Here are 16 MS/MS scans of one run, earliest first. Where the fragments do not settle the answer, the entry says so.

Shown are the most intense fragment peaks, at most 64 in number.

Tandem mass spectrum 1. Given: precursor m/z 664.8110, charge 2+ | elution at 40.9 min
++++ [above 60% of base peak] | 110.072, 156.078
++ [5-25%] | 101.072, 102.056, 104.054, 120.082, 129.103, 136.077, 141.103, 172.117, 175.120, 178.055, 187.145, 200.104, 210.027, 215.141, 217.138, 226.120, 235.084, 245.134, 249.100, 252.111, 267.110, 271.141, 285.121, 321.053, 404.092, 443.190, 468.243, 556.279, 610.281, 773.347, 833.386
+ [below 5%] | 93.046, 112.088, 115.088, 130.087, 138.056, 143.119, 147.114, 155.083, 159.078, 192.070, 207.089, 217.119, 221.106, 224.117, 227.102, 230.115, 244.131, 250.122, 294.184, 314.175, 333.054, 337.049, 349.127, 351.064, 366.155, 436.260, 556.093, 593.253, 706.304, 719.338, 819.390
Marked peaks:
m/z 156.078: y1
m/z 285.121: y2
m/z 443.190: y4
m/z 556.279: y5
m/z 719.338: y6
m/z 833.386: y7
m/z 245.134: b2
m/z 610.281: b5
m/z 773.347: b6
m/z 267.110: y2-H2O
m/z 593.253: b5-NH3
m/z 217.138: a2
m/z 159.078: int. GT
m/z 224.117: int. NH-CO
m/z 252.111: int. NH
m/z 366.155: int. NHN
m/z 102.056: Imm-E
m/z 104.054: Imm-M
m/z 110.072: Imm-H
m/z 136.077: Imm-Y
Matches:
#1 MLNHNYIGTEH: firm
Modified residues: none
Error: +7.2 ppm
Protein's organism: Mycolicibacterium smegmatis

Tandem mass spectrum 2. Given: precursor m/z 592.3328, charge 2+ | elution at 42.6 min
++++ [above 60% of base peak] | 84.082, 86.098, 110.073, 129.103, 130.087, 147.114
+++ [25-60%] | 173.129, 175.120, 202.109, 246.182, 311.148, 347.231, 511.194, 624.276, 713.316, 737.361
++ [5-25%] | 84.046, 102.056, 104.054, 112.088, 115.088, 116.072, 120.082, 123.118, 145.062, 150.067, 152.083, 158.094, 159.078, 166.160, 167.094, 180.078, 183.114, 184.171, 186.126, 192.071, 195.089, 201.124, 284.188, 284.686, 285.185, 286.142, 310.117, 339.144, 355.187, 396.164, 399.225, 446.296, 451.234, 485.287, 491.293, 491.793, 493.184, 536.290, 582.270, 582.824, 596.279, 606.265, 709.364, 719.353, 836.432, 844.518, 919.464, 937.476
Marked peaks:
m/z 147.114: y1
m/z 246.182: y2
m/z 347.231: y3
m/z 446.296: y4
m/z 844.518: y8
m/z 491.293: y9^2+
m/z 145.062: b2
m/z 339.144: b4
m/z 396.164: b5
m/z 511.194: b6
m/z 624.276: b7
m/z 737.361: b8
m/z 836.432: b9
m/z 937.476: b10
m/z 129.103: y1-H2O
m/z 130.087: y1-NH3
m/z 493.184: b6-H2O
m/z 606.265: b7-H2O
m/z 719.353: b8-H2O
m/z 919.464: b10-H2O
m/z 311.148: a4
m/z 596.279: a7
m/z 709.364: a8
m/z 582.824: parent-H2O^2+
m/z 167.094: int. GH-CO
m/z 173.129: int. VT-CO
m/z 183.114: int. VT-H2O
m/z 195.089: int. GH
m/z 201.124: int. VT
m/z 286.142: int. GDL
m/z 310.117: int. HGD
m/z 399.225: int. GDLL
m/z 84.082: Imm-K-NH3
m/z 86.098: Imm-L/I
m/z 110.073: Imm-H
m/z 491.793: y9^2+ isotope
Matches:
#1 SGGHGDLLVTVK isolated at M+1: firm
Modified residues: none
Protein's organism: Mycolicibacterium smegmatis

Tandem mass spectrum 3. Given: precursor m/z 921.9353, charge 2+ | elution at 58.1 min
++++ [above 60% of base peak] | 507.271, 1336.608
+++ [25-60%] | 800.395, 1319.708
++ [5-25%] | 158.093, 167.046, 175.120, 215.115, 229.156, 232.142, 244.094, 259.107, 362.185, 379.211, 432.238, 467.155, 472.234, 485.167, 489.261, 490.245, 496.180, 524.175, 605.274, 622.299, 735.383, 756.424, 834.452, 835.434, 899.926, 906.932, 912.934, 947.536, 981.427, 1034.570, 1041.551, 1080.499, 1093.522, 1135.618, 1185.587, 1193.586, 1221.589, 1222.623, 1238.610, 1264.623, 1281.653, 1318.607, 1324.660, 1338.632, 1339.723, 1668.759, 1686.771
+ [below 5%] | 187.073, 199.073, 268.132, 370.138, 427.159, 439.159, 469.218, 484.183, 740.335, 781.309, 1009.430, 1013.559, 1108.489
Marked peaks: none
Matches: not identified

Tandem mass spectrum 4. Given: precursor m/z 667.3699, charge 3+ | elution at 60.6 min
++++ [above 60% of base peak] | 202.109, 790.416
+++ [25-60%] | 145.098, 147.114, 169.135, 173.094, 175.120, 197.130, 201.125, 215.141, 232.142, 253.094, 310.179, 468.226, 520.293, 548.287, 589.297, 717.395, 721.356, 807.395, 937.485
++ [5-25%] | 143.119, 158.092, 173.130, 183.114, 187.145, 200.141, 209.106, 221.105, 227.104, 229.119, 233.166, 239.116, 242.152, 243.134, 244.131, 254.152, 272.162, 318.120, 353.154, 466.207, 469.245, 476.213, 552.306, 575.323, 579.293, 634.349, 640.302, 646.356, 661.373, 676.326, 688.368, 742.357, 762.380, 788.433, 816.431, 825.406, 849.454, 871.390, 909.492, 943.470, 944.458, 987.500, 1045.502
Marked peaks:
m/z 147.114: y1
m/z 721.356: y6
m/z 849.454: y7
m/z 197.130: b2
m/z 169.135: a2
Matches:
#1 VPPVTSVEDLLKPEYQGK isolated at M+1: tentative

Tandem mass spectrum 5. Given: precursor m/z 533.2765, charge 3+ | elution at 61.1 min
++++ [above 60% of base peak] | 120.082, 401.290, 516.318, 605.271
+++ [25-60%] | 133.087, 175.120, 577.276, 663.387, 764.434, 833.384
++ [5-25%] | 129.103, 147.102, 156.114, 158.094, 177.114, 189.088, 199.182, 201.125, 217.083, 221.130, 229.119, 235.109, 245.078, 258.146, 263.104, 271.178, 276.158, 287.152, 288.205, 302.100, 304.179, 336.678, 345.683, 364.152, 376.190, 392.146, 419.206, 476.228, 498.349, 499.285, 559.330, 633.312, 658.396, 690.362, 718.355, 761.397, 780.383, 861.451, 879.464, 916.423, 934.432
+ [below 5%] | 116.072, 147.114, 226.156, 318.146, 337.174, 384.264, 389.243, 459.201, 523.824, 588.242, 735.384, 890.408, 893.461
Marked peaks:
m/z 175.120: y1
m/z 288.205: y2
m/z 401.290: y3
m/z 516.318: y4
m/z 663.387: y5
m/z 764.434: y6
m/z 879.464: y7
m/z 304.179: b2
m/z 419.206: b3
m/z 476.228: b4
m/z 605.271: b5
m/z 718.355: b6
m/z 833.384: b7
m/z 934.432: b8
m/z 158.094: y1-NH3
m/z 271.178: y2-NH3
m/z 384.264: y3-NH3
m/z 861.451: y7-H2O
m/z 287.152: b2-NH3
m/z 459.201: b4-NH3
m/z 588.242: b5-NH3
m/z 916.423: b8-H2O
m/z 577.276: a5
m/z 690.362: a6
m/z 189.088: int. DT-CO
m/z 201.125: int. LD-CO
m/z 217.083: int. DT
m/z 229.119: int. LD
m/z 235.109: int. FD-CO
m/z 263.104: int. FD
m/z 302.100: int. DGE
m/z 364.152: int. DTF
m/z 376.190: int. FDL
m/z 120.082: Imm-F
Matches:
#1 FRDGELDTFDLLR isolated at M+1: firm
Modified residues: none
Protein's organism: Mycolicibacterium smegmatis

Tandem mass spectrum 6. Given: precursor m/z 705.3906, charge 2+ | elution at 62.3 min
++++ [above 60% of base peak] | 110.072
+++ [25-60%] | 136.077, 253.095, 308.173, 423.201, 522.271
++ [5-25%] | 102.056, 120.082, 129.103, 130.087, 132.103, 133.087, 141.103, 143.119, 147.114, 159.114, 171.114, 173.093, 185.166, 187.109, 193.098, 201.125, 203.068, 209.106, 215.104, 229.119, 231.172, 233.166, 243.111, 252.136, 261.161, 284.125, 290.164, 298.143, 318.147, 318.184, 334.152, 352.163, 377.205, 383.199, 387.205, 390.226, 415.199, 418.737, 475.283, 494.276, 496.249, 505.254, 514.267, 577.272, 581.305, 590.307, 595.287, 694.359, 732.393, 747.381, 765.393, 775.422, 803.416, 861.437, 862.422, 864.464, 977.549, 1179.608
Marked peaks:
m/z 132.103: y1
m/z 231.172: y2
m/z 171.114: b2
m/z 308.173: b3
m/z 423.201: b4
m/z 522.271: b5
m/z 765.393: b7
m/z 383.199: b7^2+
m/z 864.464: b8
m/z 977.549: b9
m/z 1179.608: b11
m/z 590.307: b11^2+
m/z 290.164: b3-H2O
m/z 747.381: b7-H2O
m/z 581.305: b11-H2O^2+
m/z 143.119: a2
m/z 494.276: a5
m/z 352.163: int. VHD
m/z 110.072: Imm-H
Matches:
#1 AVHDVKDVLDSVL: firm
Modified residues: none
Error: +7.4 ppm
Protein's organism: Homo sapiens

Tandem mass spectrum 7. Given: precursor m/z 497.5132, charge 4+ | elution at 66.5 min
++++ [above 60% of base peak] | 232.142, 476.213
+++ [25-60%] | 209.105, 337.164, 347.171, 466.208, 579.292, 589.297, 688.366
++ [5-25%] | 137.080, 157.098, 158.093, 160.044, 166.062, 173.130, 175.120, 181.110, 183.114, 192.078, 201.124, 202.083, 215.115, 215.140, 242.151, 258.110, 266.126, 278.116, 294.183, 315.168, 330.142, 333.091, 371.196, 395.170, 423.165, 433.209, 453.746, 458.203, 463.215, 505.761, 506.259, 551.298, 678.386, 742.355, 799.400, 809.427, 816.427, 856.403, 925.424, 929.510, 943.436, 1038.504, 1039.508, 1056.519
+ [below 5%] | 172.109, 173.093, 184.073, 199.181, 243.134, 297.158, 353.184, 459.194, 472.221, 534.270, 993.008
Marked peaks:
m/z 175.120: y1
m/z 232.142: y2
m/z 347.171: y3
m/z 476.213: y4
m/z 589.297: y5
m/z 688.366: y6
m/z 816.427: y7
m/z 929.510: y8
m/z 209.105: b2
m/z 337.164: b3
m/z 466.208: b4
m/z 579.292: b5
m/z 742.355: b6
m/z 856.403: b7
m/z 943.436: b8
m/z 472.221: b8^2+
m/z 1056.519: b9
m/z 158.093: y1-NH3
m/z 215.115: y2-NH3
m/z 330.142: y3-NH3
m/z 458.203: y4-H2O
m/z 799.400: y7-NH3
m/z 925.424: b8-H2O
m/z 463.215: b8-H2O^2+
m/z 1038.504: b9-H2O
m/z 181.110: a2
m/z 551.298: a5
m/z 993.008: parent^2+
m/z 173.130: int. SL-CO
m/z 183.114: int. SL-H2O
m/z 184.073: int. NS-H2O
m/z 201.124: int. SL
m/z 202.083: int. NS
m/z 215.140: int. EI-CO
m/z 242.151: int. LQ
m/z 243.134: int. EI
m/z 258.110: int. QE
m/z 266.126: int. HQ
m/z 278.116: int. YN
m/z 297.158: int. NSL-H2O
m/z 315.168: int. NSL
m/z 353.184: int. QEI-H2O
m/z 371.196: int. QEI
m/z 395.170: int. HQE
m/z 1039.508: b9-H2O isotope
Matches:
#1 AHQEIYNSLLQVLEDGR isolated at M+2: firm
Modified residues: none
Protein's organism: Mycolicibacterium smegmatis

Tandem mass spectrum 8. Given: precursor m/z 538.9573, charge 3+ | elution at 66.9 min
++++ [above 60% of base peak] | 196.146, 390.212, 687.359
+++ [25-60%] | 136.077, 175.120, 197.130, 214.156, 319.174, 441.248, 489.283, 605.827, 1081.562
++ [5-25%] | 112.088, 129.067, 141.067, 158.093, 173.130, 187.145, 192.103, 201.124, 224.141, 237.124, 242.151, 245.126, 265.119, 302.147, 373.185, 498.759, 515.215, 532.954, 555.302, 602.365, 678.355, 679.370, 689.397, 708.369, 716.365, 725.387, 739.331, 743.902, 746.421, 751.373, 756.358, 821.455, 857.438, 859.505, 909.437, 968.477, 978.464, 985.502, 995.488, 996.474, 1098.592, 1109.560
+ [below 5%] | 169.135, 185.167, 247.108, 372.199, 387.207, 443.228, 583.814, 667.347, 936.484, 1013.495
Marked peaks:
m/z 175.120: y1
m/z 319.174: y3
m/z 390.212: y4
m/z 489.283: y5
m/z 602.365: y6
m/z 689.397: y7
m/z 746.421: y8
m/z 859.505: y9
m/z 498.759: y10^2+
m/z 555.302: y11^2+
m/z 605.827: y12^2+
m/z 687.359: y13^2+
m/z 743.902: y14^2+
m/z 242.151: b2
m/z 756.358: b6
m/z 1013.495: b9
m/z 158.093: y1-NH3
m/z 245.126: y2-NH3
m/z 302.147: y3-NH3
m/z 372.199: y4-H2O
m/z 373.185: y4-NH3
m/z 678.355: y13-H2O^2+
m/z 224.141: b2-H2O
m/z 387.207: b3-H2O
m/z 739.331: b6-NH3
m/z 909.437: b8-NH3
m/z 995.488: b9-H2O
m/z 996.474: b9-NH3
m/z 1109.560: b10-NH3
m/z 214.156: a2
m/z 985.502: a9
m/z 532.954: parent-H2O^3+
m/z 129.067: int. AG
m/z 173.130: int. SL-CO
m/z 201.124: int. SL
m/z 237.124: int. YT-CO
m/z 247.108: int. YT-H2O
m/z 265.119: int. YT
m/z 515.215: int. YTLD[+21.9819]
m/z 112.088: Imm-R-NH3
m/z 136.077: Imm-Y
Matches:
#1 QLYTLDLGSLVAGSR, carrying a sodium ion in place of a proton (+21.982 Da) at an undetermined site: good
Protein's organism: Mycolicibacterium smegmatis

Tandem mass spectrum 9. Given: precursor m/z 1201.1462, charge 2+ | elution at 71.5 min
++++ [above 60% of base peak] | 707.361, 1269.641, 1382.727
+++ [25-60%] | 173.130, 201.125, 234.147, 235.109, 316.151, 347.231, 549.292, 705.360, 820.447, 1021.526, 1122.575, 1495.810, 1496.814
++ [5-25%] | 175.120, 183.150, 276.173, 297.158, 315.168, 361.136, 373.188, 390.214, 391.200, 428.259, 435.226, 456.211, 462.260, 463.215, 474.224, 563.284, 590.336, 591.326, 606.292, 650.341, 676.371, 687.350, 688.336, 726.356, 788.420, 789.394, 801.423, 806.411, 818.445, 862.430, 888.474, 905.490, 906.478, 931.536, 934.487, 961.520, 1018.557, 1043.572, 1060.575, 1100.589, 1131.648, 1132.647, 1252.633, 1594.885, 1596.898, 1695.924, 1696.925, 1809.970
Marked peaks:
m/z 234.147: y2
m/z 347.231: y3
m/z 462.260: y4
m/z 549.292: y5
m/z 650.341: y6
m/z 707.361: y7
m/z 820.447: y8
m/z 934.487: y9
m/z 1021.526: y10
m/z 1122.575: y11
m/z 1269.641: y12
m/z 1382.727: y13
m/z 1495.810: y14
m/z 1594.885: y15
m/z 1695.924: y16
m/z 1809.970: y17
m/z 1100.589: y20^2+
m/z 201.125: b2
m/z 316.151: b3
m/z 463.215: b4
m/z 591.326: b5
m/z 705.360: b6
m/z 806.411: b7
m/z 905.490: b8
m/z 1018.557: b9
m/z 1131.648: b10
m/z 687.350: b6-H2O
m/z 688.336: b6-NH3
m/z 789.394: b7-NH3
m/z 173.130: a2
m/z 435.226: a4
m/z 276.173: int. FK
m/z 297.158: int. NTV-H2O
m/z 315.168: int. NTV
m/z 361.136: int. GTSD
m/z 390.214: int. FKN
m/z 391.200: int. DFK
m/z 1132.647: b10 isotope
m/z 1496.814: y14 isotope
m/z 1696.925: y16 isotope
Matches:
#1 TVDFKNTVLIFTSNLGTSDISK isolated at M+1: firm
Modified residues: none
Protein's organism: Mycolicibacterium smegmatis

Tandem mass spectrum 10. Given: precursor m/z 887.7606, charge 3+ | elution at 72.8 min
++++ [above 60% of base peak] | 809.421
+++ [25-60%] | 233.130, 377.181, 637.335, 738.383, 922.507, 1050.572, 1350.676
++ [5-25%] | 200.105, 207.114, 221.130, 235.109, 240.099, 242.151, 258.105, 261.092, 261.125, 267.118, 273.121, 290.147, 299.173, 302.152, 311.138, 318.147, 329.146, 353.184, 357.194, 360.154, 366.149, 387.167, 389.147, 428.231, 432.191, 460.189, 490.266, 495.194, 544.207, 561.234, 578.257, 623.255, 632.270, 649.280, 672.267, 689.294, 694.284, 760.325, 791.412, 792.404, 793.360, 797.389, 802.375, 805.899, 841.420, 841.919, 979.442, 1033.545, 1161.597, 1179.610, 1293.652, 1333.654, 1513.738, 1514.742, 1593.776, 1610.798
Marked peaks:
m/z 290.147: y2
m/z 377.181: y3
m/z 490.266: y4
m/z 637.335: y5
m/z 738.383: y6
m/z 809.421: y7
m/z 922.507: y8
m/z 1050.572: y9
m/z 1179.610: y10
m/z 1293.652: y11
m/z 1350.676: y12
m/z 1513.738: y13
m/z 1610.798: y14
m/z 805.899: y14^2+
m/z 841.420: y15^2+
m/z 235.109: b2
m/z 366.149: b3
m/z 495.194: b4
m/z 623.255: b5
m/z 793.360: b7
m/z 979.442: b8
m/z 273.121: y2-NH3
m/z 360.154: y3-NH3
m/z 791.412: y7-H2O
m/z 1033.545: y9-NH3
m/z 1161.597: y10-H2O
m/z 1333.654: y12-NH3
m/z 1593.776: y14-NH3
m/z 797.389: y14-NH3^2+
m/z 207.114: a2
m/z 200.105: int. QA
m/z 233.130: int. PY-CO
m/z 242.151: int. QL
m/z 261.092: int. ME
m/z 261.125: int. PY
m/z 299.173: int. QAV
m/z 311.138: int. EQA-H2O
m/z 318.147: int. PYG
m/z 329.146: int. EQA
m/z 357.194: int. AVW
m/z 428.231: int. AVWA
m/z 432.191: int. PYGN
m/z 460.189: int. MEQA
m/z 561.234: int. PYGNE
m/z 689.294: int. PYGNEQ
m/z 841.919: y15^2+ isotope
m/z 1514.742: y13 isotope
Matches:
#1 AYMEQAVWAPYGNEQLATFLSDR isolated at M+1: firm
Modified residues: none
Protein's organism: Mycolicibacterium smegmatis

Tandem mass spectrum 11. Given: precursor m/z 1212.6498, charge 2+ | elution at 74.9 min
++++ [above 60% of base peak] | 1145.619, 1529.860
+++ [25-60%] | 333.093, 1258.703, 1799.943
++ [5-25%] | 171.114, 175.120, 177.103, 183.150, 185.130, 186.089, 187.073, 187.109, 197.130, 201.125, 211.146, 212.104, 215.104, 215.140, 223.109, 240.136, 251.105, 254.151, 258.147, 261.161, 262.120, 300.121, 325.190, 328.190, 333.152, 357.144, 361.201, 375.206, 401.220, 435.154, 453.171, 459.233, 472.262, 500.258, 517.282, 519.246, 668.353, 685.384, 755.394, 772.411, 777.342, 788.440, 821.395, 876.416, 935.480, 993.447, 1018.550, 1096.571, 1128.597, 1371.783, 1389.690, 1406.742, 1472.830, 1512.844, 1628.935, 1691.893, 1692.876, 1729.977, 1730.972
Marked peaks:
m/z 175.120: y1
m/z 361.201: y2
m/z 685.384: y5
m/z 772.411: y6
m/z 935.480: y7
m/z 1145.619: y9
m/z 1258.703: y10
m/z 1371.783: y11
m/z 1472.830: y12
m/z 1529.860: y13
m/z 1628.935: y14
m/z 1729.977: y15
m/z 171.114: b2
m/z 258.147: b3
m/z 668.353: y5-NH3
m/z 755.394: y6-NH3
m/z 1128.597: y9-NH3
m/z 1512.844: y13-NH3
m/z 240.136: b3-H2O
m/z 777.342: b8-H2O
m/z 876.416: b9-H2O
m/z 183.150: int. LP-CO
m/z 187.073: int. DA
m/z 197.130: int. TI-H2O
m/z 201.125: int. LS
m/z 211.146: int. LP
m/z 212.104: int. PN
m/z 215.140: int. TI
m/z 223.109: int. SY-CO
m/z 251.105: int. SY
m/z 325.190: int. PNL
m/z 1730.972: y15 isotope
Matches:
#1 GLSYSDATVGTILPLYSPNLWR isolated at M+1: firm
Modified residues: none
Protein's organism: Mycolicibacterium smegmatis

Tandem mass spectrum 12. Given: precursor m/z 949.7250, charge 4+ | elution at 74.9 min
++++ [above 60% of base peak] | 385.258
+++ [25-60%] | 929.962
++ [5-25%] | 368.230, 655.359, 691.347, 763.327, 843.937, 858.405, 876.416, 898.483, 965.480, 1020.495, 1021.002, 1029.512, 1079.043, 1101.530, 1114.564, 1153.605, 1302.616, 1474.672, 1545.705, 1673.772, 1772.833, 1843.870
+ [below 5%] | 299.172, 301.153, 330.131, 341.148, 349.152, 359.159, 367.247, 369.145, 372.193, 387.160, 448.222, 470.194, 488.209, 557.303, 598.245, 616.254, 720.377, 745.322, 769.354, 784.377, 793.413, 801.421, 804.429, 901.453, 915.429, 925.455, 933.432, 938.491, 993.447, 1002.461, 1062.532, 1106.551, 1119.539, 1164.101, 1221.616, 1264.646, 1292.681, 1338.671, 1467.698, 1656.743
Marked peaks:
m/z 385.258: y3
m/z 557.303: y5
m/z 898.483: y10
m/z 1153.605: y13
m/z 655.359: y14^2+
m/z 793.413: y16^2+
m/z 843.937: y17^2+
m/z 901.453: y18^2+
m/z 929.962: y19^2+
m/z 965.480: y20^2+
m/z 1029.512: y21^2+
m/z 1079.043: y22^2+
m/z 1114.564: y23^2+
m/z 1164.101: y24^2+
m/z 1264.646: y26^2+
m/z 359.159: b4
m/z 616.254: b6
m/z 763.327: b7
m/z 876.416: b8
m/z 933.432: b9
m/z 1119.539: b11
m/z 1467.698: b14
m/z 367.247: y3-H2O
m/z 368.230: y3-NH3
m/z 1292.681: y14-NH3
m/z 1020.495: y21-H2O^2+
m/z 1021.002: y21-NH3^2+
m/z 341.148: b4-H2O
m/z 470.194: b5-H2O
m/z 598.245: b6-H2O
m/z 745.322: b7-H2O
m/z 858.405: b8-H2O
m/z 915.429: b9-H2O
m/z 1002.461: b10-H2O
m/z 1101.530: b11-H2O
m/z 299.172: int. AVQ
m/z 301.153: int. SNV
m/z 330.131: int. AEE
m/z 349.152: int. FSN
m/z 372.193: int. SNVA
m/z 448.222: int. VFSN
Matches:
#1 GTAEEQFLGSVFSNVAVQAGDTFERPSAGGGGLGDPLR isolated at M+2: good
Modified residues: none
Protein's organism: Mycolicibacterium smegmatis

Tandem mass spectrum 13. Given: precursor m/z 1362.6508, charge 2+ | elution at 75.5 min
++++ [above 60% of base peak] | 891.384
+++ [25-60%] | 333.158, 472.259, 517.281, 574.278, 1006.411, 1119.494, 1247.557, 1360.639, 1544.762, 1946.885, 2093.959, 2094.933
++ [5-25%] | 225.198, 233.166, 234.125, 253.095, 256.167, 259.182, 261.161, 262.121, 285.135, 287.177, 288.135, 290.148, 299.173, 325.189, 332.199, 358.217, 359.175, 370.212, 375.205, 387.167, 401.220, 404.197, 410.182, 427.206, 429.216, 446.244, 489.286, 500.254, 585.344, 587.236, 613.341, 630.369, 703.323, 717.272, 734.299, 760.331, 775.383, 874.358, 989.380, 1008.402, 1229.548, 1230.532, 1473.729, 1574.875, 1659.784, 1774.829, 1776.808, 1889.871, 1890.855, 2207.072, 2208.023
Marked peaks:
m/z 290.148: y2
m/z 427.206: y3
m/z 574.278: y4
m/z 703.323: y5
m/z 891.384: y7
m/z 1006.411: y8
m/z 1119.494: y9
m/z 1247.557: y10
m/z 1360.639: y11
m/z 1473.729: y12
m/z 1544.762: y13
m/z 1659.784: y14
m/z 1774.829: y15
m/z 1946.885: y17
m/z 2093.959: y18
m/z 256.167: b3
m/z 370.212: b4
m/z 517.281: b5
m/z 630.369: b6
m/z 410.182: y3-NH3
m/z 874.358: y7-NH3
m/z 989.380: y8-NH3
m/z 1229.548: y10-H2O
m/z 1230.532: y10-NH3
m/z 500.254: b5-NH3
m/z 613.341: b6-NH3
m/z 489.286: a5
m/z 233.166: int. FL-CO
m/z 234.125: int. NF-CO
m/z 253.095: int. HD
m/z 261.161: int. FL
m/z 262.121: int. NF
m/z 285.135: int. FH
m/z 299.173: int. LAN
m/z 333.158: int. ANF
m/z 375.205: int. NFL
m/z 446.244: int. LANF
Matches:
#1 ALANFLFGDDDALIQIDMGEFHDR isolated at M+1: firm
Modified residues: none
Protein's organism: Mycolicibacterium smegmatis

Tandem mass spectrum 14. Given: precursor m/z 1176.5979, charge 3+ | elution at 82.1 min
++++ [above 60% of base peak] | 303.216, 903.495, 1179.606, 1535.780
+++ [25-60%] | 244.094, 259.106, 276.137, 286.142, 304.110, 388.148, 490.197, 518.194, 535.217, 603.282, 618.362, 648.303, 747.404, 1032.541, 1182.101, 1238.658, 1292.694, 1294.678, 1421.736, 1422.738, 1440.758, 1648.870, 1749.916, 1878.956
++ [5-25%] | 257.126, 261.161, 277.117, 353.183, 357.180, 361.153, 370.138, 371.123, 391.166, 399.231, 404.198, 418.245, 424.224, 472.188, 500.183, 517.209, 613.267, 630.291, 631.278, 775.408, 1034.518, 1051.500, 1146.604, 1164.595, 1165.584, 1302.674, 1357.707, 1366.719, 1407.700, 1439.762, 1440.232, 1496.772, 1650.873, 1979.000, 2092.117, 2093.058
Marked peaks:
m/z 303.216: y2
m/z 418.245: y3
m/z 618.362: y5
m/z 747.404: y6
m/z 903.495: y8
m/z 1032.541: y9
m/z 1179.606: y10
m/z 1292.694: y11
m/z 1421.736: y12
m/z 1535.780: y13
m/z 1648.870: y14
m/z 1749.916: y15
m/z 1878.956: y16
m/z 2093.058: y18
m/z 1182.101: y21^2+
m/z 1302.674: y23^2+
m/z 1440.232: y25^2+
m/z 1496.772: y26^2+
m/z 259.106: b3
m/z 388.148: b4
m/z 535.217: b5
m/z 648.303: b6
m/z 1051.500: b9
m/z 1357.707: y24-H2O^2+
m/z 370.138: b4-H2O
m/z 371.123: b4-NH3
m/z 517.209: b5-H2O
m/z 518.194: b5-NH3
m/z 630.291: b6-H2O
m/z 631.278: b6-NH3
m/z 244.094: int. NE
m/z 257.126: int. QQ
m/z 261.161: int. FL
m/z 276.137: int. FQ
m/z 286.142: int. EGV
m/z 357.180: int. INE
m/z 391.166: int. NEF
m/z 404.198: int. FQQ
m/z 1422.738: y12 isotope
Matches:
#1 SGNEFLFQQLAAQN[+0.9840]VETINELFEGVETVDRK isolated at M+1: fair
#2 SGNEFLFQQLAAQ[+0.9840]NVETINELFEGVETVDRK isolated at M+1: speculative
Protein's organism: Mycolicibacterium smegmatis

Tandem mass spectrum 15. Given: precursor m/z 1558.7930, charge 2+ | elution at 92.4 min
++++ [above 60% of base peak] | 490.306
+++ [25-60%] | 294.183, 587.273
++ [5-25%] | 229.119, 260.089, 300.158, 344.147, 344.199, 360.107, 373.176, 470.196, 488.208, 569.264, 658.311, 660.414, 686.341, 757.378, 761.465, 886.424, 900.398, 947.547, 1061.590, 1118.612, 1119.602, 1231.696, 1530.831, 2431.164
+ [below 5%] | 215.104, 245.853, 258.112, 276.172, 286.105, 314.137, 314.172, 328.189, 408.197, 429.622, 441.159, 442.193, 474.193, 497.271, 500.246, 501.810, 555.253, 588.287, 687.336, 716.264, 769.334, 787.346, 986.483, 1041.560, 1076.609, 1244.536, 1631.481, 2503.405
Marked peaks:
m/z 294.183: y2
m/z 490.306: y4
m/z 660.414: y6
m/z 761.465: y7
m/z 947.547: y8
m/z 1061.590: y9
m/z 1118.612: y10
m/z 1231.696: y11
m/z 1530.831: y14
m/z 260.089: b3
m/z 373.176: b4
m/z 488.208: b5
m/z 587.273: b6
m/z 686.341: b7
m/z 757.378: b8
m/z 886.424: b9
m/z 276.172: y2-H2O
m/z 470.196: b5-H2O
m/z 569.264: b6-H2O
m/z 215.104: int. DV
m/z 229.119: int. DL
m/z 258.112: int. EQ
m/z 300.158: int. VAE
m/z 314.172: int. DVV
m/z 328.189: int. LDV
m/z 344.147: int. DLD
m/z 344.199: int. PVF
m/z 360.107: int. DDE
Matches:
#1 SGDLDVVAEVDDEQIAEVLGNWTGIPVFK isolated at M+1: firm
Modified residues: none
Protein's organism: Mycolicibacterium smegmatis

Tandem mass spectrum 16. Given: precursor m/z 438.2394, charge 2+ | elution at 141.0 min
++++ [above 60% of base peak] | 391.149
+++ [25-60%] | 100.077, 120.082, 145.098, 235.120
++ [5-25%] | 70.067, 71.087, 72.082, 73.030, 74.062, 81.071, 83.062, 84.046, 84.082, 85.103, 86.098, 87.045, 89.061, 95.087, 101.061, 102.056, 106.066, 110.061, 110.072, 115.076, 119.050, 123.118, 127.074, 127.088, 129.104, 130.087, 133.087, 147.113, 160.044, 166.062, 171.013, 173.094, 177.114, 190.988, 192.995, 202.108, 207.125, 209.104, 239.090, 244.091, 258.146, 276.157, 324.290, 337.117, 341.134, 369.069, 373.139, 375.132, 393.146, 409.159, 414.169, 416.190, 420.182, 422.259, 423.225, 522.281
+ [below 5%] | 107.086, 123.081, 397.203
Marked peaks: none
Matches: unknown

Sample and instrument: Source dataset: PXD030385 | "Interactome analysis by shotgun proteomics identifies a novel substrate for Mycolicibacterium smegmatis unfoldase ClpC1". The sample is from Mycolicibacterium smegmatis MC2 155. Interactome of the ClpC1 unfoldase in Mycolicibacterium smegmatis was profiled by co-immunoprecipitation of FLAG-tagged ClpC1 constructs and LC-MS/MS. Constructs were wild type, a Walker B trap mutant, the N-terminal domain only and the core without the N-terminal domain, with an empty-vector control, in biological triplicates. Anti-FLAG co-IP, SDS-PAGE, in-gel DTT/iodoacetamide and trypsin digestion, C18 desalting; Ultimate 3000 nano-LC, 150-min gradient, Q Exactive Orbitrap, data-dependent top10 HCD. Protein digestion was performed with trypsin. Mass spectrometer: Q Exactive.